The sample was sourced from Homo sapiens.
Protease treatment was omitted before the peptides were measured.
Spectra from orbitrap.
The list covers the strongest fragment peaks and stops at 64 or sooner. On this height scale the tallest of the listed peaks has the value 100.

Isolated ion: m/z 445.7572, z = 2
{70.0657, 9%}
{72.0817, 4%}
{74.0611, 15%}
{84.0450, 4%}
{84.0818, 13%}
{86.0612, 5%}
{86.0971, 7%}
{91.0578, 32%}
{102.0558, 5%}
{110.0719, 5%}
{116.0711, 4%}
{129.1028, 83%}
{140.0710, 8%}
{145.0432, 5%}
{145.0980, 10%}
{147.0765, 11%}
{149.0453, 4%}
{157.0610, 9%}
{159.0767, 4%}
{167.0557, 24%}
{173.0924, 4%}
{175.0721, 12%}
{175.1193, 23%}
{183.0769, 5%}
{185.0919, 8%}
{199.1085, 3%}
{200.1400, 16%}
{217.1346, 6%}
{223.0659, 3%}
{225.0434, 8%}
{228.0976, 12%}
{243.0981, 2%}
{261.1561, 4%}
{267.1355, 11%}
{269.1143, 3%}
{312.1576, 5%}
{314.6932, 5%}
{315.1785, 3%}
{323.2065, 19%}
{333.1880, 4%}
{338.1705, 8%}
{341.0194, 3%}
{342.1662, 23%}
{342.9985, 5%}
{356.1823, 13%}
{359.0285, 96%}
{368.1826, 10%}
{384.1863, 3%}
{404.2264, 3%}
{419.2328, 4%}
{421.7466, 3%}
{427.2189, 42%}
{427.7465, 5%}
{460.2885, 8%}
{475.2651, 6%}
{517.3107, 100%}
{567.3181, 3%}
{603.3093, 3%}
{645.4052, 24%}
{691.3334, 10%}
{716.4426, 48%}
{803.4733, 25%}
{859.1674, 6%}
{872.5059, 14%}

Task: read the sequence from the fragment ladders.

The precursor's neutral mass is 889.500 Da, given m/z 445.7572 and charge 2+.

Here is the y series, read from the C-terminus and starting from water plus a proton (19.018):
y1 175.1193: +156.1015 = R
y(n) 460.2885: +285.1692 = a stretch that the mass alone does not identify
y(n) 517.3107: +57.0222 = G
y(n) 645.4052: +128.0945 = K
y(n) 716.4426: +71.0374 = A
y(n) 803.4733: +87.0307 = S
Taking the last y ion from MH+ leaves 87.03 = S

b series read N-terminus first; origin at a proton (1.007):
b2 175.0721: +174.0648 = a gap that may be A + C, or S + S (this step gives no order)
b(n) 603.3093: +428.2372 = a stretch that the mass alone does not identify
The gap from the last b ion to the whole peptide (MH+, less water) is 269.19, which corresponds to a gap that may be L/I + R (this step gives no order)

Joining the ladders at b 603.3093 and y 460.2885: 172.08 = a gap that may be A + T (this step gives no order)
Joining the ladders at b 603.3093 and y 175.1193: 113.09 = L/I

So far the sequence reads SSAKG(172.08 Da)LR, with masses in place of the unread parts. I and L are not distinguished.

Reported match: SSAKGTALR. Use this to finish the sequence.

- TA: calculated 172.085, observed 172.08
Total: 889.498 Da calculated, 889.500 Da from the precursor.

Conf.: high, 99%
Marked peaks:
| m/z | ion |
|---|---|
| 74.0611 | immonium T |
| 84.0818 | immonium K-NH3 |
| 86.0971 | immonium L/I |
| 147.0765 | a2 |
| 157.0610 | b2-H2O |
| 175.0721 | b2 |
| 175.1193 | y1 |
| 228.0976 | b3-H2O |
| 314.6932 | y6-NH3^2 |
| 323.2065 | y6^2 |
| 460.2885 | y4 |
| 517.3107 | y5 |
| 603.3093 | b7 |
| 645.4052 | y6 |
| 716.4426 | y7 |
| 803.4733 | y8 |